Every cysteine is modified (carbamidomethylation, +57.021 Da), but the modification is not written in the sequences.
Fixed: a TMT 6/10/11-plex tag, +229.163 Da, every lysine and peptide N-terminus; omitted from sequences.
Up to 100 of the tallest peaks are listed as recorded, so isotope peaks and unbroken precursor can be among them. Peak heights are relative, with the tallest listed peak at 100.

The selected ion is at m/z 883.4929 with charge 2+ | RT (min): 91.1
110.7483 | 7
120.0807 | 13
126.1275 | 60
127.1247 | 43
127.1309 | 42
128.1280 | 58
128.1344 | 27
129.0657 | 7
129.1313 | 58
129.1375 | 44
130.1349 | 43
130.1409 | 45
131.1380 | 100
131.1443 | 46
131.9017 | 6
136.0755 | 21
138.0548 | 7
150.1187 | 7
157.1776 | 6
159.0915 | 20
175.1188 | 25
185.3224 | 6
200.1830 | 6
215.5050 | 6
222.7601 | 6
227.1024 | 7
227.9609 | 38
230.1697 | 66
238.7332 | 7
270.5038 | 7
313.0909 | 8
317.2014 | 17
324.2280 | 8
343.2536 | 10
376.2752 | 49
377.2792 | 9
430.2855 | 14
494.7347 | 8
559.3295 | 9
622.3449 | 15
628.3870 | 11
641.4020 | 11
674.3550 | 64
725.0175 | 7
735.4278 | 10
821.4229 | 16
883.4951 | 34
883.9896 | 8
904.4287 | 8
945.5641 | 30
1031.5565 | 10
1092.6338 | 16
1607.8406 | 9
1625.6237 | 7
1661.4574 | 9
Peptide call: SLEDFPLLMDK - confident
Mods: only the fixed ones
Molecular formula: C75[13C]8H134N14[15N]2O23S
Calculated mass: 1764.9738 Da
Error: -1.4 ppm
Matched intensity: 78%
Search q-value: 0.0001
Stretches of unproven order: P6-L7, M9-D10
Identified fragments: 120.08 -> imm(F), 126.13 -> reporter ion, 127.12 -> reporter ion, 127.13 -> reporter ion, 128.13 -> reporter ion, 128.13 -> reporter ion, 129.13 -> reporter ion, 129.14 -> reporter ion, 130.13 -> reporter ion, 130.14 -> reporter ion, 131.14 -> reporter ion, 131.14 -> reporter ion, 230.17 -> intact tag, 317.20 -> b1, 324.23 -> int(PLL), 376.28 -> y1, 377.28 -> y1 isotope, 430.29 -> b2, 559.33 -> b3, 622.34 -> y3, 674.36 -> b4, 735.43 -> y4, 821.42 -> b5, 883.50 -> prec++, 883.99 -> prec++ isotope, 945.56 -> y6, 1031.56 -> b7, 1092.63 -> y7

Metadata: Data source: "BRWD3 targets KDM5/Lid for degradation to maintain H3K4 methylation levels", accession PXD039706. The sample derives from Drosophila melanogaster. The sample: material: embryos; time: 18-24 h after egg laying; extract: anti-HA immunoprecipitation; mixed conditions: BRWD3-HA IP and Oregon-R control IP, 3 replicates each. Digestion: trypsin. For these measurements the instrument was Orbitrap Fusion and fragmentation was done by HCD.